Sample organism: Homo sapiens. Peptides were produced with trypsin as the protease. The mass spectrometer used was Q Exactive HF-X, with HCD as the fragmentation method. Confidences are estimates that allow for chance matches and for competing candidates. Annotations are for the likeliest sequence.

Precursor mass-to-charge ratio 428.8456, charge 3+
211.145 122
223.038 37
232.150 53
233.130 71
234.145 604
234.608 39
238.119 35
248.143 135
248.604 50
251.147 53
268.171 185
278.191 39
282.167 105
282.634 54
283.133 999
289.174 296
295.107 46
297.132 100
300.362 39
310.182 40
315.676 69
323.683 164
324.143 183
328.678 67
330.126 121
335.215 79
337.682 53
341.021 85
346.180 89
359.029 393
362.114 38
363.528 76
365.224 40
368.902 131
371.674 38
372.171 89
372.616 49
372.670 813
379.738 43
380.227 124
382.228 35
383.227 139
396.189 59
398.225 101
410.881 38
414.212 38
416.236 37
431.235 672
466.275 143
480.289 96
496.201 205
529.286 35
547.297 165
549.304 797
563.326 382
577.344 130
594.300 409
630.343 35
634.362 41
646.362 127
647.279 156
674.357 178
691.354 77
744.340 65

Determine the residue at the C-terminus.
That is arginine (R).

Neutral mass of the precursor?
1283.515 Da, where the mass equals 3 times (m/z − 1.00728).

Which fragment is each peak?
b2-H3PO4 at 232.150, b4-H3PO4²⁺ at 248.604, y2-NH3 at 251.147, y2 at 268.171, b5-H3PO4²⁺ at 297.132, b2 at 330.126, y5²⁺ at 346.180, int PS[Phospho]P at 362.114, p-H3PO4³⁺ at 396.189, y3-NH3 at 414.212, y3 at 431.235, b4-H3PO4 at 496.201, y4 at 594.300, y5 at 691.354

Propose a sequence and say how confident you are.
R[Label:13C(6)]S[Phospho]PS[Phospho]PYYSR[Label:13C(6)], probability 99%

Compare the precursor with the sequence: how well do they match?
A theoretical m/z of 428.8453 puts the error at +0.8 ppm.